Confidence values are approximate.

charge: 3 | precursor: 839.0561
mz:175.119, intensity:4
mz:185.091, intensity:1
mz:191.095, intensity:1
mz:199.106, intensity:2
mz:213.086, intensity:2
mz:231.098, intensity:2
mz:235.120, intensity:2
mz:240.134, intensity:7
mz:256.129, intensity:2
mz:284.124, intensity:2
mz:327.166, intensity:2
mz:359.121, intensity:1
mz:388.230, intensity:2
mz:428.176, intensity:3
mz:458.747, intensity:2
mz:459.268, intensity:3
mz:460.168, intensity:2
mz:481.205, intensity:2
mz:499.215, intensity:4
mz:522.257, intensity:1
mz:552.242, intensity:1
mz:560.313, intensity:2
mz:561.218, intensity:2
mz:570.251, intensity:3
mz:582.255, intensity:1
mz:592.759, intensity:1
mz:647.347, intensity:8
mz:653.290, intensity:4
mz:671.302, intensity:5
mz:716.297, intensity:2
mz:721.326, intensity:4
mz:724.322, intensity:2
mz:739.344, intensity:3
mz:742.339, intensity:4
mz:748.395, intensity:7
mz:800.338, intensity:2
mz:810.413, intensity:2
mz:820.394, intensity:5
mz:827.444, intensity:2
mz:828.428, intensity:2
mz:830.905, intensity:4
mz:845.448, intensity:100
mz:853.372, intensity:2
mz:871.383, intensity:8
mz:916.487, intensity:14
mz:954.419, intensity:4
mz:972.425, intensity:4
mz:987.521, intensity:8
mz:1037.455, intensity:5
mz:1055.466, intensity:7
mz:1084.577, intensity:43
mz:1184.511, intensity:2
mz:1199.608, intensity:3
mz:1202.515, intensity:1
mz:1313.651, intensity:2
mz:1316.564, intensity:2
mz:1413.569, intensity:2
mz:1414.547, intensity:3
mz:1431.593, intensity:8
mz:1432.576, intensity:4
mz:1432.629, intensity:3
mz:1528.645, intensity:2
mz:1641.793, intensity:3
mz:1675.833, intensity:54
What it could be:
  APSAGDATAETTENDPAAPTSTAAAAR [0.98]
Mods: none | Molecular formula: C101H163N31O44 | Calculated mass: 2514.1470 Da | Precursor error: -0.2 ppm | Matched intensity: 75% | Protein's organism: Streptomyces rimosus | Order not fixed by the main ion series: A1-S3, G5-D6, T12-E13
Peak identities: 175.119 -> y1, 388.230 -> y4, 459.268 -> y5, 560.313 -> y6, 647.347 -> y7, 748.395 -> y8, 845.448 -> y9, 916.487 -> y10, 458.747 -> y10^2, 987.521 -> y11, 1084.577 -> y12, 1199.608 -> y13, 1313.651 -> y14, 256.129 -> b3, 327.166 -> b4, 499.215 -> b6, 570.251 -> b7, 671.302 -> b8, 742.339 -> b9, 871.383 -> b10, 972.425 -> b11, 1202.515 -> b13, 1316.564 -> b14, 1431.593 -> b15, 1528.645 -> b16, 827.444 -> y9-18, 828.428 -> y9-17, 481.205 -> b6-18, 552.242 -> b7-18, 653.290 -> b8-18, 724.322 -> b9-18, 853.372 -> b10-18, 954.419 -> b11-18, 1055.466 -> b12-18, 1184.511 -> b13-18, 1413.569 -> b15-18, 1414.547 -> b15-17, 185.091 -> PS internal, 199.106 -> PT internal, 213.086 -> DP internal, 231.098 -> ET internal, 240.134 -> PAA internal, 284.124 -> DPA internal, 359.121 -> END internal, 428.176 -> PSAGD internal, 460.168 -> TEND internal

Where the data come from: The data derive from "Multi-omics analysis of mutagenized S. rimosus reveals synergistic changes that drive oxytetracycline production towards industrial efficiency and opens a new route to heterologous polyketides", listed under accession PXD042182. The sample originates from Streptomyces rimosus subsp. rimosus. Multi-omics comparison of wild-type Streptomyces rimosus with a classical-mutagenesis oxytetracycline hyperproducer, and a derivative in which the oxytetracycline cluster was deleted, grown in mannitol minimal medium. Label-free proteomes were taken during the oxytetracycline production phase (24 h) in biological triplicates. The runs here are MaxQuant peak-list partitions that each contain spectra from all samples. Recorded for this sample: material: cells. Proteins were proteolysed with trypsin. Data acquired on Q Exactive HF. Fragment m/z values are singly charged equivalents where a charge could be assigned, and as recorded otherwise.